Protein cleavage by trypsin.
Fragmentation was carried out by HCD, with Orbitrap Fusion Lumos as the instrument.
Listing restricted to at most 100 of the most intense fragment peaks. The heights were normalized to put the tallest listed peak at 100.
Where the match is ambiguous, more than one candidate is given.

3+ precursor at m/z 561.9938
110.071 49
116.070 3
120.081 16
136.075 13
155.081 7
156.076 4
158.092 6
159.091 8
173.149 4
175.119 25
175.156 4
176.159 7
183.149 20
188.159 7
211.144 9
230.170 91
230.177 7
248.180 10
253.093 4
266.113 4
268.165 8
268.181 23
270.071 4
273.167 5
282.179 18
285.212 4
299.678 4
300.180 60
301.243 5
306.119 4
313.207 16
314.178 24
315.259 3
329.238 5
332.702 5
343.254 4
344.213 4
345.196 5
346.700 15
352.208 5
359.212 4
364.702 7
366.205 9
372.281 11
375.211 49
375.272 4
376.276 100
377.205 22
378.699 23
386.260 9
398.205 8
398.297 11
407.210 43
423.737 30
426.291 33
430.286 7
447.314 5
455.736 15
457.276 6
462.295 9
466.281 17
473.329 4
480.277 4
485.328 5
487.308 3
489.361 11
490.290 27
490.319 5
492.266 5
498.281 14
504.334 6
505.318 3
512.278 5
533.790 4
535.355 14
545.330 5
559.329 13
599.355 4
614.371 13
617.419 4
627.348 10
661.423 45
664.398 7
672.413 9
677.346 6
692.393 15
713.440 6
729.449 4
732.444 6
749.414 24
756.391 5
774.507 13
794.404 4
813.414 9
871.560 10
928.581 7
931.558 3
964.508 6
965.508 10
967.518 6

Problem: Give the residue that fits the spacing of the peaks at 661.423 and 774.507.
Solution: gap=113.084; residue=leucine or isoleucine (L/I); residue mass=113.084

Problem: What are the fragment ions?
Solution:
376.276: y1 +K[TMT6plex]
661.423: y3 +VW
774.507: y4 +L
871.560: y5 +P
928.581: y6 +G
377.205: b1 +[TMT6plex]-M[Oxidation]
490.290: b2 +I
627.348: b3 +H
314.178: b3^2
756.391: b4 +E
378.699: b4^2
813.414: b5 +G
407.210: b5^2
455.736: b6^2 +P
512.278: b7^2 +L
545.330: y2-17
273.167: y2-17^2
426.291: b2-64
692.393: b4-64
749.414: b5-64
398.205: b5-18^2
462.295: a2
599.355: a3
268.165: int(GPL)
110.071: immonium H
159.091: immonium W
230.170: intact tag

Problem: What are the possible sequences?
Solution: [TMT6plex]-M[Oxidation]IHEGPLVWK[TMT6plex] (0.99)

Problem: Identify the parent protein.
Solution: Rho guanine nucleotide exchange factor 12 (ARHGEF12, A0A4X1VLG1), residues 1020 to 1029; number of other genes with the same peptide: 22.

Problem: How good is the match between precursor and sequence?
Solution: m/z calculated: 561.9934. Resulting error: +0.7 ppm.

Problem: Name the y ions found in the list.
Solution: y1, y3, y4, y5 and y6.

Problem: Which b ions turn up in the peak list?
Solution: b1, b2, b3, b4, b5, b6 and b7.